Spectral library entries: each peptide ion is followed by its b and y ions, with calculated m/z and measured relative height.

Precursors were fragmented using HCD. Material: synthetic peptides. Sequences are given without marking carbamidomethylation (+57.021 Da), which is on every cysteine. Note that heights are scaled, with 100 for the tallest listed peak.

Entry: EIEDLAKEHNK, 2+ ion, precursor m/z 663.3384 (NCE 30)
* (147.113 23) <y1+>
* (243.134 47) <b2+>
* (261.156 58) <y2+>
* (372.177 9) <b3+>
* (398.215 37) <y3+>
* (420.240 18) <y7++>
* (477.754 24) <y8++>
* (487.203 35) <b4+>
* (527.257 44) <y4+>
* (533.264 41) <b9++>
* (542.275 84) <y9++>
* (590.286 41) <b10++>
* (598.817 36) <y10++>
* (600.288 9) <b5+>
* (655.352 63) <y5+>
* (671.325 9) <b6+>
* (726.389 100) <y6+>
* (839.473 46) <y7+>
* (928.462 12) <b8+>
* (954.500 65) <y8+>
* (1065.521 37) <b9+>
* (1083.543 100) <y9+>
* (1179.564 12) <b10+>

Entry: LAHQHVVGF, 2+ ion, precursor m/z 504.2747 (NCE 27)
* (166.086 100) <y1+>
* (185.128 3) <b2+>
* (223.108 19) <y2+>
* (294.156 4) <b5++>
* (322.176 11) <y3+>
* (343.685 32) <y6++>
* (343.690 32) <b6++>
* (393.224 31) <b7++>
* (412.214 24) <y7++>
* (447.733 7) <y8++>
* (587.305 16) <b5+>
* (686.362 30) <y6+>
* (686.373 30) <b6+>
* (785.442 11) <b7+>
* (823.421 8) <y7+>
* (894.458 18) <y8+>

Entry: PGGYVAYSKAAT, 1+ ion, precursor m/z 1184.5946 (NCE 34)
* (155.081 7) <b2+>
* (212.103 35) <b3+>
* (375.166 100) <b4+>
* (390.235 13) <y4+>
* (474.235 63) <b5+>
* (477.267 9) <y5+>
* (545.272 65) <b6+>
* (640.330 5) <y6+>
* (708.335 21) <b7+>
* (711.367 5) <y7+>
* (795.367 8) <b8+>
* (810.436 1) <y8+>
* (923.462 14) <b9+>
* (994.499 17) <b10+>
* (1030.520 1) <y10+>
* (1065.536 10) <b11+>

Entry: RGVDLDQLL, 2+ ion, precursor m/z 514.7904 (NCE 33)
* (132.102 13) <y1+>
* (245.186 11) <y2+>
* (271.158 2) <b5++>
* (313.198 3) <b3+>
* (328.672 9) <b6++>
* (392.701 1) <b7++>
* (428.225 22) <b4+>
* (449.243 1) <b8++>
* (541.309 23) <b5+>
* (656.336 58) <b6+>
* (784.395 100) <b7+>
* (897.479 15) <b8+>

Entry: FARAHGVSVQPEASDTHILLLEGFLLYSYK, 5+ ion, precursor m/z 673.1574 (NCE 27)
* (147.113 2) <y1+>
* (199.108 1) <y3++>
* (219.113 1) <b2+>
* (247.138 1) <b7+++>
* (310.176 3) <y2+>
* (320.669 1) <b6++>
* (337.181 2) <y5++>
* (351.858 1) <b10+++>
* (370.204 2) <b7++>
* (393.723 3) <y6++>
* (397.208 5) <y3+>
* (413.720 2) <b8++>
* (427.223 1) <b12+++>
* (463.254 3) <b9++>
* (467.258 1) <y7++>
* (495.768 1) <y8++>
* (527.283 24) <b10++>
* (560.271 16) <y4+>
* (575.809 1) <b11++>
* (583.310 1) <b5+>
* (597.624 2) <b17+++>
* (635.318 7) <b18+++>
* (640.331 3) <b12++>
* (640.331 3) <b6+>
* (671.363 1) <y17+++>
* (673.013 33) <b19+++>
* (673.356 100) <y5+>
* (673.374 100) <y11++>
* (675.849 1) <b13++>
* (710.708 13) <b20+++>
* (748.403 6) <b21+++>
* (770.407 1) <y20+++>
* (776.879 1) <b15++>
* (786.440 11) <y6+>
* (791.417 4) <b22+++>
* (810.424 12) <b23+++>
* (859.447 2) <b24+++>
* (925.500 3) <b9+>
* (933.508 2) <y7+>
* (952.474 7) <b18++>
* (990.529 4) <y8+>
* (1009.016 2) <b19++>
* (1042.059 1) <y18++>
* (1053.559 2) <b10+>
* (1065.558 4) <b20++>
* (1119.572 2) <y9+>
* (1215.132 3) <b23++>
* (1232.656 1) <y10+>
* (1288.666 1) <b24++>

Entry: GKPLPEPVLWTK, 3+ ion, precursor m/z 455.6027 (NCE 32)
* (147.113 17) <y1+>
* (186.124 28) <b2+>
* (198.634 1) <b4++>
* (247.160 24) <b5++>
* (248.160 50) <y2+>
* (274.166 2) <y4++>
* (283.176 20) <b3+>
* (311.682 5) <b6++>
* (360.208 6) <b7++>
* (372.226 60) <y6++>
* (396.261 93) <b4+>
* (434.240 57) <y3+>
* (485.274 3) <y8++>
* (493.313 21) <b5+>
* (547.324 86) <y4+>
* (622.356 39) <b6+>
* (646.392 37) <y5+>
* (719.409 2) <b7+>
* (743.445 100) <y6+>
* (818.477 2) <b8+>
* (872.488 4) <y7+>
* (969.540 6) <y8+>